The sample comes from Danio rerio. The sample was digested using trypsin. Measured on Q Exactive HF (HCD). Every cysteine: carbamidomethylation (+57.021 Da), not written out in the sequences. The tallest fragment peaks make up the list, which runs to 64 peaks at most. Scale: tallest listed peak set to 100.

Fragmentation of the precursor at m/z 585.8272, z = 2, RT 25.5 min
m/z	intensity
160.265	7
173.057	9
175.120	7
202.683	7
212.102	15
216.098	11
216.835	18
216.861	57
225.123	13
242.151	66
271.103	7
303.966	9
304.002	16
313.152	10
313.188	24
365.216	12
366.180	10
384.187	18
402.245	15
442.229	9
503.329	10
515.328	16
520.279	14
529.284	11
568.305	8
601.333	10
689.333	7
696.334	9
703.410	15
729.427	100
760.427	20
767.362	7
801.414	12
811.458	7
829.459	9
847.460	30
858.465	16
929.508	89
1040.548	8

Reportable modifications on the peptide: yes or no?
No modification to report.

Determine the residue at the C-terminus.
K, that is, lysine.

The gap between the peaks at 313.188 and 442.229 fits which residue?
Difference 129.041, in line with glutamate (E) (residue mass 129.043).

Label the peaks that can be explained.
503.329 (y4), 729.427 (y6 +PE), 365.216 (y6^2), 858.465 (y7 +E), 929.508 (y8 +A), 529.284 (y9^2 +Q), 242.151 (b2 +LQ), 313.188 (b3 +A), 442.229 (b4 +E), 1040.548 (y9-NH3), 520.279 (y9-H2O^2), 225.123 (b2-NH3)

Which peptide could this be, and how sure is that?
LQAEPESLRK
Confidence: 99%

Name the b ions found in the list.
b2, b3 and b4.

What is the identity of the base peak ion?
For m/z 729.427, the assignment is y6: the last 6 residues (PESLRK), charge 1+.